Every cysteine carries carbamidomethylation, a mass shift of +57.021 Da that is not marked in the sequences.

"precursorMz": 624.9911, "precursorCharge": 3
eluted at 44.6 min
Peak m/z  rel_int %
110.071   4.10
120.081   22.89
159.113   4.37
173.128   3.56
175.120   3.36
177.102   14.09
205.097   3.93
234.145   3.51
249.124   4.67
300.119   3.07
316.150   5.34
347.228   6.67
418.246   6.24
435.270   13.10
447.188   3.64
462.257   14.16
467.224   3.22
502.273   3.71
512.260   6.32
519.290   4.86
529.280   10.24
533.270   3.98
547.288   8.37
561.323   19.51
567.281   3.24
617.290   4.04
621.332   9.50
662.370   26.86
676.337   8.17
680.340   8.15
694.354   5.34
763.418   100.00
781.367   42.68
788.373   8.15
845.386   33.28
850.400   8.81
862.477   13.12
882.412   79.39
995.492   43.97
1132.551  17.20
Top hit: FGTQIFSETVTTVDLSK - 99%
PTMs: none
Chemical formula: C84H133N19O29
Mass error: -0.1 ppm
Share of listed intensity explained: 43%
Backbone bonds with an ion: 9 of 16
Order taken from the database: F1-G2, T3-I5, S7-V10, S16-K17
Annotated peaks:
ion	m/z
immonium F	120.081
a2	177.102
b2	205.097
y2	234.145
TVD internal	316.150
y3	347.228
y4	462.257
a5	519.290
b5-H2O	529.280
b5	547.288
y5	561.323
y6	662.370
b6-H2O	676.337
b6	694.354
y7	763.418

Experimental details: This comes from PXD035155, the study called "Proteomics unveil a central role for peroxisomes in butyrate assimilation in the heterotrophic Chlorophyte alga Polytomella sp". Taxonomy: Polytomella sp. SAG 198.80. Proteolytic enzyme: trypsin. Instrument used: Q Exactive HF.